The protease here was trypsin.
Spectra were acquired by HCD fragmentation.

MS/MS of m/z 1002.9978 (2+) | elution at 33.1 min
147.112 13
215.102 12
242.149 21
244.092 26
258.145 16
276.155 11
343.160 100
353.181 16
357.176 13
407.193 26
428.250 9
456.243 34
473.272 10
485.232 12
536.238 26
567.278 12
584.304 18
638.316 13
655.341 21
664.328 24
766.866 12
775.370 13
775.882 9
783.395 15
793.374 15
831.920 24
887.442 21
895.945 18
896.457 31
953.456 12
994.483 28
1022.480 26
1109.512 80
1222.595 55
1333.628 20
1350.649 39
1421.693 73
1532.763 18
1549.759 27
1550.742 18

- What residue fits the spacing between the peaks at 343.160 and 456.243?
  Measured gap 113.083 versus residue mass 113.084: a match to leucine or isoleucine (L/I).

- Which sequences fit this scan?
  VDQLQAQLSTQEKEMEK (99%)

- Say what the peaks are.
  147.11 [y1] | 276.16 [y2] | 407.19 [y3] | 536.24 [y4] | 664.33 [y5] | 793.37 [y6] | 1022.48 [y8] | 1109.51 [y9] | 1222.60 [y10] | 1350.65 [y11] | 1421.69 [y12] | 1549.76 [y13] | 775.37 [y13²⁺] | 831.92 [y14²⁺] | 895.95 [y15²⁺] | 953.46 [y16²⁺] | 215.10 [b2] | 343.16 [b3] | 456.24 [b4] | 584.30 [b5] | 655.34 [b6] | 783.40 [b7] | 258.15 [y2-H2O] | 1333.63 [y11-NH3] | 766.87 [y13-NH3²⁺] | 887.44 [y15-NH3²⁺] | 567.28 [b5-NH3] | 638.32 [b6-NH3] | 428.25 [a4] | 994.48 [precursor-NH3²⁺] | 242.15 [internal-QL] | 244.09 [internal-DQ] | 357.18 [internal-DQL] | 485.23 [internal-DQLQ]

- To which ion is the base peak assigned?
  Peak at m/z 343.160, assigned b3: the first 3 residues (VDQ), charge 1+.

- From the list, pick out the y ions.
  y1, y2, y3, y4, y5, y6, y8, y9, y10, y11, y12, y13, y14, y15 and y16.

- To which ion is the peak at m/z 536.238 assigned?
  m/z 536.238 corresponds to y4, i.e. the last 4 residues (EMEK), charge 1+.